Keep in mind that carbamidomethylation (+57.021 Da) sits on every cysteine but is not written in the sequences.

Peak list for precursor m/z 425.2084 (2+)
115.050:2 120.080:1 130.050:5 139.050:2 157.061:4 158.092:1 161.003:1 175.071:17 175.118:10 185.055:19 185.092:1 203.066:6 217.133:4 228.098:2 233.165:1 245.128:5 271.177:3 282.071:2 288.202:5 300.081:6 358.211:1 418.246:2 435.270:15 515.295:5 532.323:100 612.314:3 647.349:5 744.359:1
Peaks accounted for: 120.080 immonium F, 158.092 y1-NH3+, 175.071 a2+, 175.118 y1+, 185.055 b2-H2O+, 203.066 b2+, 217.133 int(PF-CO), 245.128 int(PF), 271.177 y2-NH3+, 288.202 y2+, 300.081 b3-H2O+, 358.211 int(PFI), 418.246 y3-NH3+, 435.270 y3+, 515.295 y4-NH3+, 532.323 y4+, 647.349 y5+
Matches:
- DSDPFIR	0.99
Precursor mass error: -0.7 ppm
Share of listed intensity explained: 90%
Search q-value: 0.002
Measured neutral mass: 848.402 Da

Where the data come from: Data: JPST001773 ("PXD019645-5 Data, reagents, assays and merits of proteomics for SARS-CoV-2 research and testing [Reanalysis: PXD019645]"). The enzyme used for digestion was trypsin. Instrument of acquisition: Orbitrap Fusion Lumos.